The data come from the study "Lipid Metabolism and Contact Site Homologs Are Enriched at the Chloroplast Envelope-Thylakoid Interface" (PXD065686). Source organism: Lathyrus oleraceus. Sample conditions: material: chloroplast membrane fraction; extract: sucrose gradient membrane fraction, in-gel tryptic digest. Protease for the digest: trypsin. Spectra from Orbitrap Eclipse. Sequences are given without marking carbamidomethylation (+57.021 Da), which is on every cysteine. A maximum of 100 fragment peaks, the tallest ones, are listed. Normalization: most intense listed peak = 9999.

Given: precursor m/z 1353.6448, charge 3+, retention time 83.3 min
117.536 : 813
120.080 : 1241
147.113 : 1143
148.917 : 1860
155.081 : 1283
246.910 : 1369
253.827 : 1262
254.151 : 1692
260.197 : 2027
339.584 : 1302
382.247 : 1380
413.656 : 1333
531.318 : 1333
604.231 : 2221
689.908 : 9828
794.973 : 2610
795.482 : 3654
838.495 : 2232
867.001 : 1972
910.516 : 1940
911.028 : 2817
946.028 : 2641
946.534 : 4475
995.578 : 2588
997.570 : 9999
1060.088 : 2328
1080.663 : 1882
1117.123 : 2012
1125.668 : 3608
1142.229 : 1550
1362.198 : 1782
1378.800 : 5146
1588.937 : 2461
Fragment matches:
ion	m/z
y(9)	997.570
y(13)++	689.908
y(13)	1378.800
y(19)++ iso1	946.534
y(10)	1125.668
y(19)++	946.028
y(15)++	794.973
y(20)++	995.578
y(15)	1588.937
y(21)++	1060.088
y(16)++	838.495
b(6)-H2O	604.231
y(2)	260.197
y(17)++	867.001
y(18)++	910.516
int. PGV	254.151
int. PGVK	382.247
y(5)	531.318
int. PG	155.081
imm F	120.080
y(1)	147.113
Best match: FSDGNTEQNDTQNM[+15.9949]DNIEVASGSPLPGVKPQQLGDVIK, 0.90
Modifications: oxidation on M14 | Calculated mass: 4057.9175 Da | Intensity explained: 75% | Bond coverage: 13 of 37 | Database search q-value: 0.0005 | Species: Pisum sativum | Neutral mass: 4057.913 Da